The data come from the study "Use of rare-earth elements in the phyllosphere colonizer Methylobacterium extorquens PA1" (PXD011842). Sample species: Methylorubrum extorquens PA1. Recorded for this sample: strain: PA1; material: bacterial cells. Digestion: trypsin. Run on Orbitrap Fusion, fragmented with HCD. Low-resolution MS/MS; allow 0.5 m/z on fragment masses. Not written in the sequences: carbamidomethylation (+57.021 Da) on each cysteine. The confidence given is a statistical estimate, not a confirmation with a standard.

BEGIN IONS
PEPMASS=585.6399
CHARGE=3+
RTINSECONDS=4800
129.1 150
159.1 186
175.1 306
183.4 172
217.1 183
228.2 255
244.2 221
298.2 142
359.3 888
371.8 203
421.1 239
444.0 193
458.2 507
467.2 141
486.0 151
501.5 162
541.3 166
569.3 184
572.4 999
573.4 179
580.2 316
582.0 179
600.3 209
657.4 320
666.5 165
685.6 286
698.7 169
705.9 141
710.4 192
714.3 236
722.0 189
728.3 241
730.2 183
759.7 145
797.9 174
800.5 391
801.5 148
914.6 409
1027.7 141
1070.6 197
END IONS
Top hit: AQGDLDGALNDLNVAIR
Match probability: 0.99
Other contenders: nothing close
PTMs: none | Elemental formula: C73H123N23O27 | Monoisotopic mass: 1753.8959 Da | Error: +1.1 ppm | Intensity explained: 59% | Observed mass: 1753.898 Da
Matched peaks: y1 at 175.1, y3 at 359.3, b9(2+) at 421.1, y4 at 458.2, b5-18 at 467.2, y11-18(2+) at 569.3, y5 at 572.4, y5 iso1 at 573.4, b6 at 600.3, b7 at 657.4, y6 at 685.6, b8-18 at 710.4, b8 at 728.3, y7 at 800.5, y7 iso1 at 801.5, y8 at 914.6, y9 at 1027.7, b11 at 1070.6